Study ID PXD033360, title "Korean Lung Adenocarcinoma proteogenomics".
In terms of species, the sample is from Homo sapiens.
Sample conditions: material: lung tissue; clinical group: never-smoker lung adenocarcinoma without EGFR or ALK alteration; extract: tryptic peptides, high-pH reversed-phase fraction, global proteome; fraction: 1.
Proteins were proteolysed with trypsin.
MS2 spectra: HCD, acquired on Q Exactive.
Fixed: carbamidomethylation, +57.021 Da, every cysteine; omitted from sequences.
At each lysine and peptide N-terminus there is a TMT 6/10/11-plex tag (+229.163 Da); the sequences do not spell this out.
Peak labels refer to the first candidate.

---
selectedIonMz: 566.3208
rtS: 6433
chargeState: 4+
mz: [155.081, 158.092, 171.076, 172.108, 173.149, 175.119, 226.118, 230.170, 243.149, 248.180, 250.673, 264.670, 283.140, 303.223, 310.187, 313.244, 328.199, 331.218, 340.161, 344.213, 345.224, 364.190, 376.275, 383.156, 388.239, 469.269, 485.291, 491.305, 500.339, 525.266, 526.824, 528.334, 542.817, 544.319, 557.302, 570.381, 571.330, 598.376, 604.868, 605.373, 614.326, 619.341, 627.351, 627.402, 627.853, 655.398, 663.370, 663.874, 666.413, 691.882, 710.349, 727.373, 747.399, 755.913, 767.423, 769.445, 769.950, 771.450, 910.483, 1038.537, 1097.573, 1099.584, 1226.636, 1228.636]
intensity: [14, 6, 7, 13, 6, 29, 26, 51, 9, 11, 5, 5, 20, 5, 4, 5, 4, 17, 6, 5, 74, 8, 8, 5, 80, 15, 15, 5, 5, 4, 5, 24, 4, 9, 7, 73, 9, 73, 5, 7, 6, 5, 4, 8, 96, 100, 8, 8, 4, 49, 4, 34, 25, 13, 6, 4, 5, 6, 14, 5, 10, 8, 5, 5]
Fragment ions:
ion	m/z
b5	655.398
y10²⁺	627.853
b2	388.239
y3	345.224
a4	570.381
b4	598.376
whole tag	230.170
y12²⁺	691.882
y7	727.373
y1	175.119
PQ internal	226.118
y13-NH3²⁺	747.399
P[Oxidation]GK internal	528.334
GPQ internal	283.140
b1	331.218
b3	485.291
GP internal	155.081
y13²⁺	755.913
y9²⁺	571.330
a5	627.402
y11²⁺+i	663.874
y11²⁺	663.370
y7²⁺	364.190
y5	557.302
P[Oxidation]G internal	171.076
y1-NH3	158.092
GPQG internal	340.161
y6	614.326
a1	303.223
y10-NH3²⁺	619.341
P[Oxidation]GPD internal	383.156
y3-NH3	328.199
y7-NH3	710.349
y8²⁺	542.817
Leading candidate: TGPIGPQGAP[Oxidation]GKP[Oxidation]GPDGLR
How sure: good
Calculated monoisotopic mass: 2261.2534 Da | Precursor error: +0.3 ppm | Intensity explained: 82% | Backbone bonds with an ion: 16 of 18 | Protein match: Collagen alpha-1(V) chain (COL5A1, P20908) | Position in protein: 1422-1440 | Protein's organism: Homo sapiens | Measured neutral mass: 2261.254 Da | Stretches of unproven order: P15-D16, G17-L18